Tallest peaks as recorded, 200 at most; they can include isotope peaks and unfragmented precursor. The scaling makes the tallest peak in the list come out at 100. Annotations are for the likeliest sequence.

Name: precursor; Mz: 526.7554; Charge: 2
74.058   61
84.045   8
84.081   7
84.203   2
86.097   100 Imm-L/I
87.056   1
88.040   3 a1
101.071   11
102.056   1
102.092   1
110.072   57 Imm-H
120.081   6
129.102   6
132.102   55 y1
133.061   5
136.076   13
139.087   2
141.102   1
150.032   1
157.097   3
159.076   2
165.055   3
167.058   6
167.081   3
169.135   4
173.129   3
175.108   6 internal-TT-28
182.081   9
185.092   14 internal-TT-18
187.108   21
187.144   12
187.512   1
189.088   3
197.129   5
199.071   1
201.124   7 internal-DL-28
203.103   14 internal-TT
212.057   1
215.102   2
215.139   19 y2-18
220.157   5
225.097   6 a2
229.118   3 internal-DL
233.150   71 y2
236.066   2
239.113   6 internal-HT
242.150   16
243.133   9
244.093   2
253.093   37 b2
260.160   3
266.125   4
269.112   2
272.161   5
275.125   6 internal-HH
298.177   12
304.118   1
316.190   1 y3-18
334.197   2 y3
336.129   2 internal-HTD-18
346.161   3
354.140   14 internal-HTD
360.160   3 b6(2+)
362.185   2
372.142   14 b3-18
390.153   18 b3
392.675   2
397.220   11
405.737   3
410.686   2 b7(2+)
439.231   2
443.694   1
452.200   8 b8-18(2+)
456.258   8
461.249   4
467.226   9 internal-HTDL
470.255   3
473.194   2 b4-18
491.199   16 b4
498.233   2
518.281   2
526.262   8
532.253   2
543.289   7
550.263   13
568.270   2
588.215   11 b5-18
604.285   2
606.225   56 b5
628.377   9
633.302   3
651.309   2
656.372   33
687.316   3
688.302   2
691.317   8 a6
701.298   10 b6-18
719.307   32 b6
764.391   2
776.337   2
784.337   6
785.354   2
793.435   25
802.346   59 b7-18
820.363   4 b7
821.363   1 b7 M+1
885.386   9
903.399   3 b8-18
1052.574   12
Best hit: DHHTDLTTL
Assignment confidence: 0.99
Mods: none
Explained intensity: 60%
Protein: Homeobox protein Hox-D4 (HOXD4, P09016)
Protein's organism: Homo sapiens
Precursor neutral mass: 1051.496 Da
Order not fixed by the main ion series: D1-H2

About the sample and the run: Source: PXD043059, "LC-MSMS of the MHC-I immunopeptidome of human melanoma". Sample species: Homo sapiens. Conditions of this sample: extract: MHC class I immunoprecipitated peptides. The peptides went into the measurement without being digested by a protease. Source instrument: orbitrap.